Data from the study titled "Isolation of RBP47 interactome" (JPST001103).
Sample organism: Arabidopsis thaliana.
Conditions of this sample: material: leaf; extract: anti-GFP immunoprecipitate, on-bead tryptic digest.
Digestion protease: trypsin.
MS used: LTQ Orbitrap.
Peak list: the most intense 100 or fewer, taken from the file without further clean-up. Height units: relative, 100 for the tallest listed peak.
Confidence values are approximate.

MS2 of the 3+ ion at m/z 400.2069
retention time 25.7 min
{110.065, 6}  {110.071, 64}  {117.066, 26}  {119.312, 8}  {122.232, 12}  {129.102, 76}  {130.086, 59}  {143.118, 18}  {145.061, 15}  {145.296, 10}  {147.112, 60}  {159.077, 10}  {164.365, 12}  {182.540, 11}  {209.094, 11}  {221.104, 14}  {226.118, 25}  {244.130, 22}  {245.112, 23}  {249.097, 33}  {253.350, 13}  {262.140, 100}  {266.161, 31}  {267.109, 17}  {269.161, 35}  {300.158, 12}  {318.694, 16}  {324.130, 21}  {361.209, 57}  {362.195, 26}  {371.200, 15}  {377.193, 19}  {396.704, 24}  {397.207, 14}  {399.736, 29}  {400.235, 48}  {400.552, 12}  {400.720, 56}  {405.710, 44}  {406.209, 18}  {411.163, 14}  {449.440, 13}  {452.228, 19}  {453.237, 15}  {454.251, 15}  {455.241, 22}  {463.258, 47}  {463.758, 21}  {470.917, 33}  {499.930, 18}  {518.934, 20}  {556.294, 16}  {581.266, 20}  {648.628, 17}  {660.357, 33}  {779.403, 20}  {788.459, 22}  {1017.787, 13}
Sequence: SGEHKEGIVDK
Posterior probability: 99%
Chemical formula: C50H83N15O19
Error: -0.1 ppm
Matched intensity: 54%
Cleavages seen: 9 of 10
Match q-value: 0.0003
Protein match: Dehydrin HIRD11 (HIRD11, Q9SLJ2)
Residues: 38-48
Order not fixed by the main ion series: G7-I8
Peaks accounted for:
- 147.11: y1
- 262.14: y2
- 361.21: y3
- 266.16: y5^2+
- 660.36: y6
- 788.46: y7
- 463.26: y8^2+
- 556.29: y10^2+
- 145.06: b2
- 411.16: b4
- 129.10: y1-H2O
- 130.09: y1-NH3
- 244.13: y2-H2O
- 245.11: y2-NH3
- 454.25: y8-H2O^2+
- 117.07: a2
- 249.10: int(EH-H2O)
- 267.11: int(EH)
- 300.16: int(EGI)
- 324.13: int(GEH)
- 452.23: int(GEHK)
- 110.07: immonium H
- 463.76: y8^2+ M+1